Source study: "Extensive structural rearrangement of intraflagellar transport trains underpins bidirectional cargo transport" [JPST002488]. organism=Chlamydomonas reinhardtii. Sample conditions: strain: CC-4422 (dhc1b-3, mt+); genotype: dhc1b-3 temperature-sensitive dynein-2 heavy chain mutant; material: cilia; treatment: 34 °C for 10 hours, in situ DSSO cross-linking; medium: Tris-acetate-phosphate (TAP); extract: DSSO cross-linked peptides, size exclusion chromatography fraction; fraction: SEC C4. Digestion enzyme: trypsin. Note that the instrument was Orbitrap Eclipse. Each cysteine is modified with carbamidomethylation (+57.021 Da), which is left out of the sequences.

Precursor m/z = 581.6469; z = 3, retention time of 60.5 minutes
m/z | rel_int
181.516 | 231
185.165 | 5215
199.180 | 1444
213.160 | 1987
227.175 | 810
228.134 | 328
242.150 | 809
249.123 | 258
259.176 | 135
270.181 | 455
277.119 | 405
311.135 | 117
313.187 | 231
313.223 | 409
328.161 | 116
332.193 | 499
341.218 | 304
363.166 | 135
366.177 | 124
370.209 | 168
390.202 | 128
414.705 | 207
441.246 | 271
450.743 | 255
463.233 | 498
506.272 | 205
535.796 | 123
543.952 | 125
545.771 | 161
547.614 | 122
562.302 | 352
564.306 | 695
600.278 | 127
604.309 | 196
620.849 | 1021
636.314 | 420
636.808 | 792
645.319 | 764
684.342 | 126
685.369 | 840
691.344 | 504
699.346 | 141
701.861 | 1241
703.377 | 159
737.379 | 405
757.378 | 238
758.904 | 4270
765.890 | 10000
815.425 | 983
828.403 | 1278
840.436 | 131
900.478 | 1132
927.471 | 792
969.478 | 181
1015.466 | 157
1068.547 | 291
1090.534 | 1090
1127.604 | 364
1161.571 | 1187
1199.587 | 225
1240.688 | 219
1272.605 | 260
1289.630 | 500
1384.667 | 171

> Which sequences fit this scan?
LVGAIQAYVHEVMGQK
How sure: 0.99

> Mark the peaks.
332.193 = y3, 463.233 = y4, 562.302 = y5, 691.344 = y6, 828.403 = y7, 414.705 = y7^2, 927.471 = y8, 1090.534 = y9, 545.771 = y9^2, 1161.571 = y10, 1289.630 = y11, 645.319 = y11^2, 701.861 = y12^2, 737.379 = y13^2, 765.890 = y14^2, 815.425 = y15^2, 543.952 = y15^3, 213.160 = b2, 270.181 = b3, 341.218 = b4, 1272.605 = y11-17, 636.314 = y11-18^2, 636.808 = y11-17^2, 757.378 = y14-17^2, 185.165 = a2, 313.223 = a4, 228.134 = internal VGA, 242.150 = internal IQ, 313.187 = internal AIQ, 363.166 = internal QAY, 366.177 = internal VHE, 370.209 = internal GAIQ